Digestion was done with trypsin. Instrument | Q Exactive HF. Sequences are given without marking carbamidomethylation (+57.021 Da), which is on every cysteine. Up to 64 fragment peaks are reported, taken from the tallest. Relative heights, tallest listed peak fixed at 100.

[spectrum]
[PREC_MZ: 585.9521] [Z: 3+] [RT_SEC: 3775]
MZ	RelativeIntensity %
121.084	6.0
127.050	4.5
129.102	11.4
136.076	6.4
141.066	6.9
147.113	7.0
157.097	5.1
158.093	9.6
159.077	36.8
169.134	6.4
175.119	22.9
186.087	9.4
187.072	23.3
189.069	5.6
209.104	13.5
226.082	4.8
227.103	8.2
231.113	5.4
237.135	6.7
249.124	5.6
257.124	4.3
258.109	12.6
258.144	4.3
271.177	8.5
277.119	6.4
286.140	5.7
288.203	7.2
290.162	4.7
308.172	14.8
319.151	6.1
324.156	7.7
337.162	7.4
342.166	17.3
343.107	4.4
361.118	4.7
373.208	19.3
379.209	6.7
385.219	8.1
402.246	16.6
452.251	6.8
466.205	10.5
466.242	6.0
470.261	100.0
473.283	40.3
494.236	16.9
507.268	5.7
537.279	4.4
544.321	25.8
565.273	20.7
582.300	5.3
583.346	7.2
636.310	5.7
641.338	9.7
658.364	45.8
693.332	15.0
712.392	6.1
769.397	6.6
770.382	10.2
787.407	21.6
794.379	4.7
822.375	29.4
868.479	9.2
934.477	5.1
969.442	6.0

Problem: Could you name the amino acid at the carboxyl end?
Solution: That is arginine (R).

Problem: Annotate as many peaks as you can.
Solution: 158.09 is y1-NH3, 159.08 is a2, 175.12 is y1, 186.09 is int. NA, 187.07 is b2, 209.10 is int. HA, 237.14 is int. VH, 249.12 is int. EF-CO, 257.12 is int. NAA, 258.11 is b3, 271.18 is y2-NH3, 277.12 is int. EF, 288.20 is y2, 308.17 is int. AVH, 337.16 is int. HAQ, 379.21 is int. AAVH, 385.22 is y3-NH3, 402.25 is y3, 466.21 is int. HAQE, 466.24 is a5, 473.28 is y4, 494.24 is b5, 537.28 is a6, 544.32 is y5, 565.27 is b6, 641.34 is y6-NH3, 658.36 is y6, 693.33 is b7, 769.40 is y7-H2O, 770.38 is y7-NH3, 787.41 is y7, 794.38 is a8, 822.38 is b8, 934.48 is y8, 969.44 is b9

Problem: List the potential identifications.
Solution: DAAVHAQEFENAANLR
Assignment confidence: 99%
Other candidates: none

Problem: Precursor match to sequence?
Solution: Against the calculated m/z of 585.9518, the error is +0.5 ppm.

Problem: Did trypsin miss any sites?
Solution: Missed sites: 0.

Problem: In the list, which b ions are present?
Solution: b2, b3, b5, b6, b7, b8 and b9.

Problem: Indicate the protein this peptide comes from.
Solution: ATP-dependent Clp protease ATP-binding subunit ClpC (clpC, Q99W78), residues 428 to 443.